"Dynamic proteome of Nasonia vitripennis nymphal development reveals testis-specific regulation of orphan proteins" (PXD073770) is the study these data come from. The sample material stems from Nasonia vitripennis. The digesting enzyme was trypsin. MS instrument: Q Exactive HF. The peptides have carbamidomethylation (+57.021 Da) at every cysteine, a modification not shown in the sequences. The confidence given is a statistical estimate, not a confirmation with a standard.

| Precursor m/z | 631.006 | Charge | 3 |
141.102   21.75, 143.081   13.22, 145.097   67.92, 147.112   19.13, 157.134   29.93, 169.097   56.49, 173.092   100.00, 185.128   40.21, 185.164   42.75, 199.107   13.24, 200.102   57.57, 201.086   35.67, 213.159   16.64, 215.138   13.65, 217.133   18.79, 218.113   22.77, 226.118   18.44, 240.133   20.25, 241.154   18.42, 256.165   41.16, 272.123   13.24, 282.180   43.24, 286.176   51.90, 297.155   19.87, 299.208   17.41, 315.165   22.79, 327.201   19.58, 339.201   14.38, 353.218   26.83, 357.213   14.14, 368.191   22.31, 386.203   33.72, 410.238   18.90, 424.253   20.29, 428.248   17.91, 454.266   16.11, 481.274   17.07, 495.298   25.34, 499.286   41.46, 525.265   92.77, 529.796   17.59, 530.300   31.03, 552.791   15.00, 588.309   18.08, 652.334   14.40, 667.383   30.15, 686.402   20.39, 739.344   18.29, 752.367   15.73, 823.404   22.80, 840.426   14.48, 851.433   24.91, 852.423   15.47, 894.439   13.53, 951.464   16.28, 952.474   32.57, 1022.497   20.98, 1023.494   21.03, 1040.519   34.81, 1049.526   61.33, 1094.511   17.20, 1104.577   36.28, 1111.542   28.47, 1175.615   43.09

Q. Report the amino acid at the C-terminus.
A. That is alanine (A).

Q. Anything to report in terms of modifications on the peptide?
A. Negative.

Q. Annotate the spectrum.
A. 218.113 = y(2)+, 739.344 = y(7)+, 852.423 = y(8)+, 1040.519 = y(10)+, 1111.542 = y(11)+, 173.092 = b(2)+, 286.176 = b(3)+, 357.213 = b(4)+, 428.248 = b(5)+, 499.286 = b(6)+, 667.383 = b(8)+, 200.102 = y(2)-H2O+, 201.086 = y(2)-NH3+, 272.123 = y(3)-NH3+, 1022.497 = y(10)-H2O+, 1023.494 = y(10)-NH3+, 1094.511 = y(11)-NH3+, 339.201 = b(4)-H2O+, 410.238 = b(5)-H2O+, 481.274 = b(6)-H2O+, 145.097 = a(2)+, 240.133 = int. AAP, 256.165 = int. AIA, 282.180 = int. PAL, 327.201 = int. AIAA, 353.218 = int. APAL

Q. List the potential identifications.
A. TAIAAAPALASTIHQGQAQA
P(correct): 99%
Lower-ranked matches: none

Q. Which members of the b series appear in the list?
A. b2, b3, b4, b5, b6 and b8.

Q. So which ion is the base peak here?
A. The peak at m/z 173.092 is the ion b(2)+, which here means the first 2 residues (TA), charge 1+.

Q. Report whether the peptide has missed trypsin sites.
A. None present.